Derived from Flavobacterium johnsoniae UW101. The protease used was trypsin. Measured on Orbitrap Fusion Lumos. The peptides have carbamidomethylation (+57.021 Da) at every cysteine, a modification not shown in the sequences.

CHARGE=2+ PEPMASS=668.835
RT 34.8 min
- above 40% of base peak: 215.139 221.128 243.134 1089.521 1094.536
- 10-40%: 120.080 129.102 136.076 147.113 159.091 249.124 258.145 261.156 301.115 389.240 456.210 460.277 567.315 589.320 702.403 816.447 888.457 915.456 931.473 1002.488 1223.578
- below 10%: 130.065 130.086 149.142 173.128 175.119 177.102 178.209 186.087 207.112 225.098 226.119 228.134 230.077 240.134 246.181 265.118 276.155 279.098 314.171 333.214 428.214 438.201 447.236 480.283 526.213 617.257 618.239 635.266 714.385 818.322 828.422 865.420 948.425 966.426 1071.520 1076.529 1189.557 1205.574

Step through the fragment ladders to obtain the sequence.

The precursor's neutral mass is 1335.655 Da, given m/z 668.835 and charge 2+.

y ladder from the C-terminus, baseline water + proton = 19.018:
y1 147.113: +128.095 = K
y2 276.155: +129.042 = E
y3 389.240: +113.085 = L/I
y4 460.277: +71.037 = A
y5 589.320: +129.043 = E
y6 702.403: +113.083 = L/I
y7 816.447: +114.044 = N
y8 931.473: +115.026 = D
y9 1094.536: +163.063 = Y
y10 1223.578: +129.042 = E
Spacing between the final y ion and MH+: 113.08 = L/I

b ladder (N-terminus first), start = proton (1.007):
b2 243.134: +242.127 = a gap that fits E + L/I, or K + N (order open)
b 635.266: +392.132 = a gap, not read here
b 948.425: +313.159 = a gap, not read here
How far from the last b ion to MH+ minus water? 370.23 = a gap, not read here

So the match is IEYDNLEALEK, and its mass works out to 1335.656 Da. The ladders do not distinguish L from I.

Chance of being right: 99%
Annotated peaks: y1-H2O (129.102), y1-NH3 (130.086), Imm-Y (136.076), y1 (147.113), a2 (215.139), internal NL (228.134), internal DN (230.077), b2 (243.134), y2-H2O (258.145), y2 (276.155), internal YD (279.098), internal LEA (314.171), y3 (389.240), internal NLEA (428.214), y4 (460.277), y5 (589.320), b5-H2O (617.257), b5-NH3 (618.239), b5 (635.266), y6 (702.403), y7 (816.447), y8 (931.473), b8 (948.425), y9-H2O (1076.529), y9 (1094.536), y10-H2O (1205.574), y10 (1223.578)
Likely co-fragmented peptide: TFSSSNFSFSVK/2 at m/z 669.32, with y2 (246.181), b2 (249.124), y3 (333.214), y4 (480.283), y5 (567.315), y6 (714.385), y7 (828.422), y8 (915.456), y9 (1002.488), y10 (1089.521)